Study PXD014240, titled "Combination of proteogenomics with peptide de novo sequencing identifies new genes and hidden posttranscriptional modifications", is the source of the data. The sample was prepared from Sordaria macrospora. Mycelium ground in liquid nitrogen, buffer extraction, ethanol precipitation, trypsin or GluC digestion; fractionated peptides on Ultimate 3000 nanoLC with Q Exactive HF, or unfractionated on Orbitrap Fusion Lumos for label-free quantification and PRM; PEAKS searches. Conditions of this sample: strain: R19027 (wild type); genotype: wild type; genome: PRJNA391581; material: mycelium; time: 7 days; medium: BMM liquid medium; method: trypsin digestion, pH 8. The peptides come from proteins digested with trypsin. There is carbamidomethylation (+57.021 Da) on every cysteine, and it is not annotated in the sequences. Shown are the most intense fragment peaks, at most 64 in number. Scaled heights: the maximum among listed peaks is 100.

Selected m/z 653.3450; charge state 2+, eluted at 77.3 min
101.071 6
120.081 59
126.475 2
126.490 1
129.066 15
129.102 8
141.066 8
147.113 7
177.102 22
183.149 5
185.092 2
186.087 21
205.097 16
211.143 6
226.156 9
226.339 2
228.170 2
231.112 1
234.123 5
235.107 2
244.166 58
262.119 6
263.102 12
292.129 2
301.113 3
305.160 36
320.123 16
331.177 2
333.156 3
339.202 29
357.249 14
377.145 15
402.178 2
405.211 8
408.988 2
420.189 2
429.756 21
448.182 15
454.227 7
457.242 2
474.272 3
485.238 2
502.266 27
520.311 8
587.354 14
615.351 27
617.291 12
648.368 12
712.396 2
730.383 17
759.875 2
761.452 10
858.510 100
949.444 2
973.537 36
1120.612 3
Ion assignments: 858.510 is y7; 120.081 is immonium F; 244.166 is y2; 305.160 is a4; 973.537 is y8; 339.202 is internal PLQ; 502.266 is internal PLQY; 615.351 is internal PLQYL; 177.102 is internal GF-CO; 186.087 is b3; 429.756 is y7(2+); 320.123 is internal GFD; 205.097 is internal GF; 377.145 is internal GGFD; 448.182 is b5; 129.066 is b2; 357.249 is y3; 648.368 is y5; 263.102 is internal FD; 761.452 is y6; 226.156 is y2-H2O; 520.311 is y4; 129.102 is y1-H2O; 405.211 is internal LQY; 147.113 is y1; 454.227 is internal DPLQ; 262.119 is internal GGF; 101.071 is a2; 211.143 is internal PL; 183.149 is internal PL-CO; 333.156 is b4; 1120.612 is y9; 420.189 is a5; 292.129 is internal QY; 949.444 is b9; 235.107 is internal FD-CO
Best candidate: AGGFDPLQYLPK
Confidence in the match: confident
Chemical formula: C62H92N14O17
Calculated monoisotopic mass: 1304.6765 Da
Mass error: -0.8 ppm
Backbone bonds with an ion: 10 of 11
Protein match: Cobalamin-independent methionine synthase MetE C-terminal/archaeal domain-containing protein (SMACR_00024, A0A8S8ZJT1)
Organism: Sordaria macrospora
Stretches of unproven order: A1-G2